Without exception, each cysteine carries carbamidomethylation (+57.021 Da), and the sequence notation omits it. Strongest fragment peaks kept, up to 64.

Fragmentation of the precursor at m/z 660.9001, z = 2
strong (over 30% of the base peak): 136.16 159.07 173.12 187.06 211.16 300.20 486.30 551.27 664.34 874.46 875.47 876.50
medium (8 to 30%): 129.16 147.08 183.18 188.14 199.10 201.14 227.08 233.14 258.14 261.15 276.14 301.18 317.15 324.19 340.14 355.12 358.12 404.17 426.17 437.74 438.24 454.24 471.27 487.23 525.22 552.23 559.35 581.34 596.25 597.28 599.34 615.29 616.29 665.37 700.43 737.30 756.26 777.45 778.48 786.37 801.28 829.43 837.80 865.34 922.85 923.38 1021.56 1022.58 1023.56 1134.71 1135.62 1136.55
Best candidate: SVLFPIIFSGLK (99%)
Mods: none
Calculated mass: 1319.7853 Da
Mass error: +0.3 ppm
Explained intensity: 36%
Protein's organism: Trichodesmium erythraeum
Measured neutral mass: 1319.786 Da
Peak annotations: [(147.08, "y1"), (159.07, "a2"), (187.06, "b2"), (300.20, "b3"), (317.15, "y3"), (404.17, "y4"), (437.74, "y8++"), (551.27, "y5"), (552.23, "y5 iso1"), (664.34, "y6"), (777.45, "y7"), (874.46, "y8"), (1021.56, "y9"), (1134.71, "y10")]

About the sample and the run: Sample from Trichodesmium erythraeum IMS101. Experimental condition: strain: IMS101. Proteolytic enzyme: trypsin. These spectra were measured on Orbitrap Fusion. Fragment m/z values are accurate only to about 0.5.